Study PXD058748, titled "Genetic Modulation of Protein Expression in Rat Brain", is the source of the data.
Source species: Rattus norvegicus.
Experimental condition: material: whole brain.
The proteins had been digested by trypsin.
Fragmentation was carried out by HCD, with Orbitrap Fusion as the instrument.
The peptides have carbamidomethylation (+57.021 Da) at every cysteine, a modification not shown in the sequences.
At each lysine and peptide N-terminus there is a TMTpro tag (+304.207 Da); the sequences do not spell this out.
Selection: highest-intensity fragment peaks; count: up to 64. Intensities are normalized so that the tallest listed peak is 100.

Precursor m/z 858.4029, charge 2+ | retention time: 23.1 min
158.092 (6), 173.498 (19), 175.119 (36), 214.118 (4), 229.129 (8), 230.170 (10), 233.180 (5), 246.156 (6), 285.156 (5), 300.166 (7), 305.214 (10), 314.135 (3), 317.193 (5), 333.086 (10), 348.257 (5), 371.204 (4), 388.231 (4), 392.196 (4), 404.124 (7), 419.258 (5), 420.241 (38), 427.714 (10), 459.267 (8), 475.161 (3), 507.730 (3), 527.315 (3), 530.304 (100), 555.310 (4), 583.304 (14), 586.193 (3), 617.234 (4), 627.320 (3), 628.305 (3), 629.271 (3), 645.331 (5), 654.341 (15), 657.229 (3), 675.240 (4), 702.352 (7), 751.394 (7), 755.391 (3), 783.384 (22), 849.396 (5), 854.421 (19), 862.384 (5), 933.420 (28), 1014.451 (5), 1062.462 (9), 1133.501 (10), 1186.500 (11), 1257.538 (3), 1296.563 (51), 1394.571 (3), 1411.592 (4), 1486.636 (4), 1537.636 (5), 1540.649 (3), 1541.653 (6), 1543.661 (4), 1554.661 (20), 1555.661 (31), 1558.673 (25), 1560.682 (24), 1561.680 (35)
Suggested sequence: DYAEACGDAAAAAR
Confidence: firm
Modified residues: only the fixed ones | Theoretical neutral mass: 1714.7905 Da | Mass error: +0.4 ppm | Explained intensity: 65% | Protein: Uncharacterized protein RGD1309188_predicted (Timm29, A6JNT6) | Residues whose order the peaks leave open: none
Ions assigned:
158.092 6 y1-NH3
173.498 19 n/a
175.119 36 y1
214.118 4 internal-AAA
229.129 8 y2-NH3
230.170 10 n/a
233.180 5 n/a
246.156 6 y2
285.156 5 internal-AAAA
300.166 7 y3-NH3
305.214 10 whole tag
314.135 3 n/a
317.193 5 y3
333.086 10 internal-CGD
348.257 5 n/a
371.204 4 y4-NH3
388.231 4 y4
392.196 4 n/a
404.124 7 internal-ACGD
419.258 5 n/a
420.241 38 b1
427.714 10 n/a
459.267 8 y5
475.161 3 n/a
507.730 3 n/a
527.315 3 n/a
530.304 100 y6
555.310 4 a2
583.304 14 b2
586.193 3 n/a
617.234 4 n/a
627.320 3 y7-H2O
628.305 3 y7-NH3
629.271 3 n/a
645.331 5 y7
654.341 15 b3
657.229 3 n/a
675.240 4 n/a
702.352 7 y8
751.394 7 n/a
755.391 3 a4
783.384 22 b4
849.396 5 precursor-H2O^2
854.421 19 b5
862.384 5 y9
933.420 28 y10
1014.451 5 b6
1062.462 9 y11
1133.501 10 y12
1186.500 11 b8
1257.538 3 b9
1296.563 51 y13
1394.571 3 n/a
1411.592 4 n/a
1486.636 4 n/a
1537.636 5 n/a
1540.649 3 n/a
1541.653 6 n/a
1543.661 4 n/a
1554.661 20 n/a
1555.661 31 n/a
1558.673 25 n/a
1560.682 24 n/a
1561.680 35 n/a